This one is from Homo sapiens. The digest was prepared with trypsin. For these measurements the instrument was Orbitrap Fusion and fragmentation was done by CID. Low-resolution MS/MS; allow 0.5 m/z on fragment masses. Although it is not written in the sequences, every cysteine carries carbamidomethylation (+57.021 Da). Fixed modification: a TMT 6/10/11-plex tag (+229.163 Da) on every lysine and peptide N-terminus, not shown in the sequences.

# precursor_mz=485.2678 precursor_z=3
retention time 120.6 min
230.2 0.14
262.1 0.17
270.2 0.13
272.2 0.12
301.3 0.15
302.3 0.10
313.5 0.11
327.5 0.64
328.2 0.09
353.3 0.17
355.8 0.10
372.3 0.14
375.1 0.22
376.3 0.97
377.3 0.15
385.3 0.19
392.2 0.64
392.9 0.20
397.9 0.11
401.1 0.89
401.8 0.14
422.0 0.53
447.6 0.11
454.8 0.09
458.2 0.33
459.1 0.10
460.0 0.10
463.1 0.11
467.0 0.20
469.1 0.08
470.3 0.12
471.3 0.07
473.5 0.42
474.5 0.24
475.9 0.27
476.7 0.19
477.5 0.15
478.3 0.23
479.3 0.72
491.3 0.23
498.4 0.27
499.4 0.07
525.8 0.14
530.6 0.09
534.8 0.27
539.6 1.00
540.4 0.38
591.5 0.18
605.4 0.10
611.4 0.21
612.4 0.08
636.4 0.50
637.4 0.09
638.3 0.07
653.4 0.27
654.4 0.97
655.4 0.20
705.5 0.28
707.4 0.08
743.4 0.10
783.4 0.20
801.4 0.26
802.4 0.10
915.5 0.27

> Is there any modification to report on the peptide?
Modifications to report: none.

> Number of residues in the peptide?
It has 7 residues.

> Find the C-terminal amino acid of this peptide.
Lysine, i.e. K.

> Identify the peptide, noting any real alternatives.
- NFYFNYK (prob. 0.99)

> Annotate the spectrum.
{"270.2": "y2++", "327.5": "y3++", "376.3": "y1", "377.3": "y1 isotope", "401.1": "y4++ or b4++", "458.2": "b5++", "479.3": "prec-H2O+++", "491.3": "b2", "539.6": "b6++ or y2", "636.4": "b3-H2O or y3-NH3", "653.4": "y3", "654.4": "b3", "655.4": "b3 isotope", "783.4": "b4-H2O or y4-NH3", "801.4": "b4", "802.4": "b4 isotope", "915.5": "b5"}

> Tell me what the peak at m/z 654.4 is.
At m/z 654.4: b3, corresponding to the first 3 residues (NFY), charge 1+.

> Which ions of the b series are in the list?
b2, b3, b4 and b5.

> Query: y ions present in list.
y1, y2 and y3.

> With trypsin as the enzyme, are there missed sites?
None present.